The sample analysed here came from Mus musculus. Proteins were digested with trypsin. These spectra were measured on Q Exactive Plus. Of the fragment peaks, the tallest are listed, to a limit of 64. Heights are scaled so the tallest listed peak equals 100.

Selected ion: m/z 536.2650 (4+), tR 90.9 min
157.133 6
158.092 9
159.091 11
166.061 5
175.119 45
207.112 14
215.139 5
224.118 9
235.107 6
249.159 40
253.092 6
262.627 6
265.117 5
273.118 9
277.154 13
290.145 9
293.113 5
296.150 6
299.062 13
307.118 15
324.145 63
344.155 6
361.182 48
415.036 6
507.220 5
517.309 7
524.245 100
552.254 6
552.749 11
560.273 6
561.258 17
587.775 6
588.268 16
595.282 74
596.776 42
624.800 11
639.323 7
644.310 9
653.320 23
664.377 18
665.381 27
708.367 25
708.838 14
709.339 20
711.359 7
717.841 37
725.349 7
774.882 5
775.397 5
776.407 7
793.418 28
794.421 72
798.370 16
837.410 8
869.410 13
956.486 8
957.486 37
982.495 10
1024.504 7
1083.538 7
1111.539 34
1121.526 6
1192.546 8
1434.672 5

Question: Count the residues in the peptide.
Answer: 19 residues in total.

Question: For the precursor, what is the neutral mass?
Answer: The calculation (m/z − 1.00728) × 4 returns 2141.031 Da.

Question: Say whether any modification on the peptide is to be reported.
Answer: None to report.

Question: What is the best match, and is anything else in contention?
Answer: WHSSARPPSDALELAYADR
Posterior probability: 99%

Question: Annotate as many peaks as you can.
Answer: y1-17 158.092 | immonium W 159.091 | y1 175.119 | int. AY-28 207.112 | int. AY 235.107 | y4^2 262.627 | y2-17 273.118 | y2 290.145 | a2 296.150 | b2 324.145 | y3-17 344.155 | y3 361.182 | y4-17 507.220 | y4 524.245 | b10-18^2 552.254 | b10-17^2 552.749 | y10-17^2 560.273 | b10^2 561.258 | b11-18^2 587.775 | b11-17^2 588.268 | y5 595.282 | b11^2 596.776 | b12-18^2 644.310 | b12^2 653.320 | y6 708.367 | b13-18^2 708.838 | b13-18^2 13C 709.339 | b13^2 717.841 | b6 725.349 | y7 837.410 | b11 1192.546 | b13 1434.672
Likely co-fragmented peptide: IYEFTLQR, 2+, precursor 535.29. Ions: b2 277.154 | y4 517.309 | y5 664.377 | y6 793.418 | y7 956.486